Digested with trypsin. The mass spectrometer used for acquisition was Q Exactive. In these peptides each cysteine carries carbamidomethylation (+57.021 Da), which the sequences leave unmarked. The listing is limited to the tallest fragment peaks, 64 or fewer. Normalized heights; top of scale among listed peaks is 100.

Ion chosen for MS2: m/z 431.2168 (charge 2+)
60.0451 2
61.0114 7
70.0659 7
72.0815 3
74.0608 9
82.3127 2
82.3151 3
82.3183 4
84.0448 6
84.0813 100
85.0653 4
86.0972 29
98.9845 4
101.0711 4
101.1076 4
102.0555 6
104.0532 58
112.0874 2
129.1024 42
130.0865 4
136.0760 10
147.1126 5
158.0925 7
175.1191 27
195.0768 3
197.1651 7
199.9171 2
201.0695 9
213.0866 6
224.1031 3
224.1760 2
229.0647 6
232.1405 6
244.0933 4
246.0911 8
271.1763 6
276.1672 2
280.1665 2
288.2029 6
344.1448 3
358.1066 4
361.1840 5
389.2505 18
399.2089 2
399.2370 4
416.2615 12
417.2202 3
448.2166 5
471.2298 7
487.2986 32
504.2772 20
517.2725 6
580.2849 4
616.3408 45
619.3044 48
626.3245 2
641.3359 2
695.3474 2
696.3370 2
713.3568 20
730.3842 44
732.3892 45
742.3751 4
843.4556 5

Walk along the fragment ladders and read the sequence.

The neutral mass of the precursor (m/z 431.2168, 2+) is 860.419 Da.

y ions read from the C-terminal end; the starting point is water plus a proton (19.018):
y1 175.1191: +156.1013 = R
y2 288.2029: +113.0838 = L/I
y3 416.2615: +128.0586 = Q
y4 487.2986: +71.0371 = A
y5 616.3408: +129.0422 = E
y6 730.3842: +114.0434 = N
Step from the last y ion to MH+: 131.04 = M

So the match is MNEAQLR, and its mass works out to 860.417 Da. These steps cannot tell L from I.

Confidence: almost certain, 99%
Peak assignments: 84.04 is immonium E-18 | 86.10 is immonium L/I | 101.07 is immonium Q | 102.06 is immonium E | 104.05 is immonium M | 112.09 is immonium R-17 | 158.09 is y1-17 | 175.12 is y1 | 229.06 is b2-17 | 244.09 is int NE | 246.09 is b2 | 271.18 is y2-17 | 288.20 is y2 | 358.11 is b3-17 | 399.24 is y3-17 | 416.26 is y3 | 487.30 is y4 | 616.34 is y5 | 713.36 is y6-17 | 730.38 is y6
Likely also present: KLDDLTR/2 at m/z 430.75, with 276.17 is y2 | 389.25 is y3 | 504.28 is y4 | 619.30 is y5 | 732.39 is y6